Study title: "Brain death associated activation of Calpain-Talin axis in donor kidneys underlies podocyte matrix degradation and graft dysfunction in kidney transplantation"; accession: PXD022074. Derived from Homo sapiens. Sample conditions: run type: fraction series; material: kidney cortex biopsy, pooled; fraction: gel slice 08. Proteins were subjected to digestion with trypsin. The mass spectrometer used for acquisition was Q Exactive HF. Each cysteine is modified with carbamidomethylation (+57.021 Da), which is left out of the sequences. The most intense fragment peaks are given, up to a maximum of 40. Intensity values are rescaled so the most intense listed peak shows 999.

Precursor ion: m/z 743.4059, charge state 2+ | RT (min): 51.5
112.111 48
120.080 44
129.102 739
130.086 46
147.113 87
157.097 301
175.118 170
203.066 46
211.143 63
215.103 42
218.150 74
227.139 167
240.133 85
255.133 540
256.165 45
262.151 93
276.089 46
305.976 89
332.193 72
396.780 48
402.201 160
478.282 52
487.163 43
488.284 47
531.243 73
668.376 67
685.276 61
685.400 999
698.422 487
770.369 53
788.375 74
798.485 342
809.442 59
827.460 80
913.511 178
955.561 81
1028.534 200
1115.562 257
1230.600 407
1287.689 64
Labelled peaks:
a1: 112.111
Imm-F: 120.080
y1-H2O: 129.102
y1-NH3: 130.086
y1: 147.113
y2: 218.150
a2: 227.139
b2: 255.133
y3: 332.193
b3: 402.201
y9++: 478.282
y5: 488.284
b4: 531.243
y7: 698.422
b6-H2O: 770.369
b6: 788.375
y8-H2O: 809.442
y8: 827.460
y9: 955.561
Match: [+26.0157]-IDFEKEPLGVNAK
P(correct): 90%
Mods: an acetaldehyde adduct on the N-terminus
Error: +6.6 ppm
Explained intensity: 45%
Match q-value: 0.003
Taxon: Homo sapiens
Residues whose order the peaks leave open: I1-D2, P7-L8, G9-V10